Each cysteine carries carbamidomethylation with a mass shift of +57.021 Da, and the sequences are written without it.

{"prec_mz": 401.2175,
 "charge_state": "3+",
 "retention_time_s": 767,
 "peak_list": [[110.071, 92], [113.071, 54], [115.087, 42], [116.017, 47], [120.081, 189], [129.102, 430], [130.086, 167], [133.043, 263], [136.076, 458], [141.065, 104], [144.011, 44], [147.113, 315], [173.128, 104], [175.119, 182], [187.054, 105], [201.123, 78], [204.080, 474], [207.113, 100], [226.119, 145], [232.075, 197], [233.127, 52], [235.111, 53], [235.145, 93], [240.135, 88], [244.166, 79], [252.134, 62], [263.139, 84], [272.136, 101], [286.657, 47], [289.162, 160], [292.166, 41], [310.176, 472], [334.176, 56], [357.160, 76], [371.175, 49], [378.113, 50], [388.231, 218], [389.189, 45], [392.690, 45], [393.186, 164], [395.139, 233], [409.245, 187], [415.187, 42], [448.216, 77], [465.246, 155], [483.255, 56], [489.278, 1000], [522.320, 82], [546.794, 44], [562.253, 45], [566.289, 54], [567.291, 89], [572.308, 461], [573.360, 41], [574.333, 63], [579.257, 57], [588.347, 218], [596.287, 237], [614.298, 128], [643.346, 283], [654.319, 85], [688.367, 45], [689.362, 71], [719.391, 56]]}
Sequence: EKPQMVTVNR
Confidence: near certain, 99%
Formula: C50H88N16O16S
Monoisotopic mass: 1200.6285 Da
Mass error: +1.8 ppm
Bonds covered: 6 of 9
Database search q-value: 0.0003
Protein: Cell division cycle and apoptosis regulator protein 1 (Ccar1, Q8CH18)
Position in protein: 910-919
Species: Mus musculus
Observed mass: 1200.631 Da
Peak assignments: 175.119: y1 | 233.127: b4-H2O^2 | 240.135: b2-H2O | 272.136: y2-NH3 | 289.162: y2 | 357.160: int PQM | 388.231: y3 | 465.246: b4-H2O | 483.255: b4 | 489.278: y4 | 588.347: y5 | 596.287: b5-H2O | 614.298: b5 | 719.391: y6

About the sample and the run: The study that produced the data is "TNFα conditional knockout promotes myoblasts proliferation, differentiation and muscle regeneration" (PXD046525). Sample from Mus musculus. The digest was prepared with trypsin. The instrument was Orbitrap Exploris 480, and the fragmentation method was HCD.